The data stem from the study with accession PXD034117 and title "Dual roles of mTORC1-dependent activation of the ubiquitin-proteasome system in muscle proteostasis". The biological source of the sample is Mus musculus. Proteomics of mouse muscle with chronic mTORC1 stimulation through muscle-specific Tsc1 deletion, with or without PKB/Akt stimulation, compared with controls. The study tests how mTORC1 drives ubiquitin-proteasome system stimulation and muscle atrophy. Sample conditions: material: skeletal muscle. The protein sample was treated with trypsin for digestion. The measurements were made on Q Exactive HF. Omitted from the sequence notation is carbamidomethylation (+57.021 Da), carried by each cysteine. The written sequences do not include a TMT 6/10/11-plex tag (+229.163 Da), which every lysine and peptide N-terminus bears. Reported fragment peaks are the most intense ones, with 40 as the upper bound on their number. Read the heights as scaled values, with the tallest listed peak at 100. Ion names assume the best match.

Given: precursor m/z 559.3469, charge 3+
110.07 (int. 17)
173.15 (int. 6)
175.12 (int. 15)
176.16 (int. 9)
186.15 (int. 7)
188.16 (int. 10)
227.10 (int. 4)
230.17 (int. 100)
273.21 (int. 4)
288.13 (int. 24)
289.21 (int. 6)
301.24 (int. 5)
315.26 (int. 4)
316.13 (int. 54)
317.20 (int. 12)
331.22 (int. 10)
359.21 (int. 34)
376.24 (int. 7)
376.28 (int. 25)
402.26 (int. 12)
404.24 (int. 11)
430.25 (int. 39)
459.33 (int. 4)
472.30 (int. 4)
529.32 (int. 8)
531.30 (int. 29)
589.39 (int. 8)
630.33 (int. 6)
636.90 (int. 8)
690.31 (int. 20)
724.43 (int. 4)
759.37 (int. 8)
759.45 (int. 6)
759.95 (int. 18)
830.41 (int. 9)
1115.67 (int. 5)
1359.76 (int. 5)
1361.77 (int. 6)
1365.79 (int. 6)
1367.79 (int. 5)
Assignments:
| m/z | ion |
|---|---|
| 376.28 | y1+ +K |
| 459.33 | y4++ +ALK |
| 636.90 | y7++ +PEE |
| 317.20 | b1+ +S |
| 404.24 | b2+ +S |
| 630.33 | b4+ +PE |
| 759.37 | b5+ +E |
| 830.41 | b6+ +A |
| 289.21 | a1+ |
| 376.24 | a2+ |
| 230.17 | intact tag |
Possible peptides:
1) SSPEEALKK, high
Elemental formula: C66[13C]12H133N14[15N]3O22
Calculated monoisotopic mass: 1675.0125 Da
Precursor mass error: +3.8 ppm
Cleavages seen: 6 of 8
Source protein: Anamorsin (Ciapin1, Q8WTY4)
Location: 19-27
Measured neutral mass: 1675.019 Da